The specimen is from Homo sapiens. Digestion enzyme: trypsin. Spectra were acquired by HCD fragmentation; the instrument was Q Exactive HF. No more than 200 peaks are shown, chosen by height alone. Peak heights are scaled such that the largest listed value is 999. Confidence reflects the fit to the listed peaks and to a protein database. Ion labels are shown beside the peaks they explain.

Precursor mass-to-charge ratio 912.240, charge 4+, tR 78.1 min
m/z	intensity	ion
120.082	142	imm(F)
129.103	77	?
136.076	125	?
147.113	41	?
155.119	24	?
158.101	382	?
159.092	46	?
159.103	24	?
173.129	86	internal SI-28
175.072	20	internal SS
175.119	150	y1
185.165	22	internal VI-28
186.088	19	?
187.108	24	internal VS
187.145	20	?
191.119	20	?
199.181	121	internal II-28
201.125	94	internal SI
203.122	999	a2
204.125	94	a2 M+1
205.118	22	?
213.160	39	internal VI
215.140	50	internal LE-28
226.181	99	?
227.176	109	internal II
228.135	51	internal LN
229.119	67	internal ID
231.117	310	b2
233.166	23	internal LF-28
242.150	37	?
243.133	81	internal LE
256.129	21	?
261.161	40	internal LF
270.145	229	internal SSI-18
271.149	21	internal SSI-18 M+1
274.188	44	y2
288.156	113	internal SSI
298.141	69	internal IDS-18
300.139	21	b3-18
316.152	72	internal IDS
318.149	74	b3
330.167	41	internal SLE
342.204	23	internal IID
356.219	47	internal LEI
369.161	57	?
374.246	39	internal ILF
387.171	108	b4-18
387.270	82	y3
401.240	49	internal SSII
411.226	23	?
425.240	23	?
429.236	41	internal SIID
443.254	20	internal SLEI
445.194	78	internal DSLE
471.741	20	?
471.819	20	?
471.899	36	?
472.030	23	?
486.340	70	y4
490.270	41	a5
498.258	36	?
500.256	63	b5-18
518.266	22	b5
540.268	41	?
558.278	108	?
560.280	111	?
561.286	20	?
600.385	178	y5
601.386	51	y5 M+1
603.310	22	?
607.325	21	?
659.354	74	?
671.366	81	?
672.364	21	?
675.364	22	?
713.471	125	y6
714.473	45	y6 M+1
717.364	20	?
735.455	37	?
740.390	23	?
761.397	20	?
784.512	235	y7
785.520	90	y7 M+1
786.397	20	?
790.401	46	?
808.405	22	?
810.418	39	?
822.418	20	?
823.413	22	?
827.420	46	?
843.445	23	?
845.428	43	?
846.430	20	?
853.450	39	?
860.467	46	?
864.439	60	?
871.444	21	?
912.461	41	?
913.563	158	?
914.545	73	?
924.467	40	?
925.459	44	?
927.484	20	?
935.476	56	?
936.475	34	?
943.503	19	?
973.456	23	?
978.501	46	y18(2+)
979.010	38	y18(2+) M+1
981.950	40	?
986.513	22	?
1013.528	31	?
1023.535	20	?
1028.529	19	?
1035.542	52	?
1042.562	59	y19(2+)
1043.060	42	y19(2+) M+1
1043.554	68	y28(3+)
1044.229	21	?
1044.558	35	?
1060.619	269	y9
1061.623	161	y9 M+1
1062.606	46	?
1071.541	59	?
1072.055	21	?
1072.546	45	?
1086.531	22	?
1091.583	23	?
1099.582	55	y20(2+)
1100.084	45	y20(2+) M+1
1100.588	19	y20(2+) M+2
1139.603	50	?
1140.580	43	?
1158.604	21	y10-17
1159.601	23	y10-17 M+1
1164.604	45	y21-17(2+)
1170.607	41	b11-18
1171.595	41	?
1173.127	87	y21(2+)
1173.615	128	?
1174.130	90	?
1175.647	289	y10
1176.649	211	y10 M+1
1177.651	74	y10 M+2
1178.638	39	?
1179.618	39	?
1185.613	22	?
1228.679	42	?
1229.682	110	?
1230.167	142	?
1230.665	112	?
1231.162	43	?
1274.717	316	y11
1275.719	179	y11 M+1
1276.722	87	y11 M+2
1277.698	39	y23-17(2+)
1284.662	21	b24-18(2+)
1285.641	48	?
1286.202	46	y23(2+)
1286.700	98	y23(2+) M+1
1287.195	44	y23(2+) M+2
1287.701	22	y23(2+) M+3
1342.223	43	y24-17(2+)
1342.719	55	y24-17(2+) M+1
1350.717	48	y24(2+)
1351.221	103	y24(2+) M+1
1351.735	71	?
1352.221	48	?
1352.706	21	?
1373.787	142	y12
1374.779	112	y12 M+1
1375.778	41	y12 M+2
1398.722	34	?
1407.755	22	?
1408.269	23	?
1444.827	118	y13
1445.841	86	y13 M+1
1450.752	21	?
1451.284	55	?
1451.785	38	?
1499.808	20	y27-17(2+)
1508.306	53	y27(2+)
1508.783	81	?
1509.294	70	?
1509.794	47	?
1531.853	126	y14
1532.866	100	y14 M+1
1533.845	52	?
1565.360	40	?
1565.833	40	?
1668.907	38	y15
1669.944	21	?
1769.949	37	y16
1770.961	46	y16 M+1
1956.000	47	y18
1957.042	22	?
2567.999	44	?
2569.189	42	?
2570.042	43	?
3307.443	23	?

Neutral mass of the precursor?
3644.931 Da, i.e. (m/z − 1.00728) × 4.

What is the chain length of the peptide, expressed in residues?
Its length is 33 residues.

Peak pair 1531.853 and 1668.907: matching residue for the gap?
The difference is 137.054, which corresponds to histidine (H), residue mass 137.059.

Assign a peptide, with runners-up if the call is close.
MVSSIIDSLEILFNKGETHSAVVDFEALNVIVR - confident

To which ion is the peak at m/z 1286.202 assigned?
m/z 1286.202 is due to y23(2+), that is, the last 23 residues (ILFNKGETHSAVVDFEALNVIVR), charge 2+.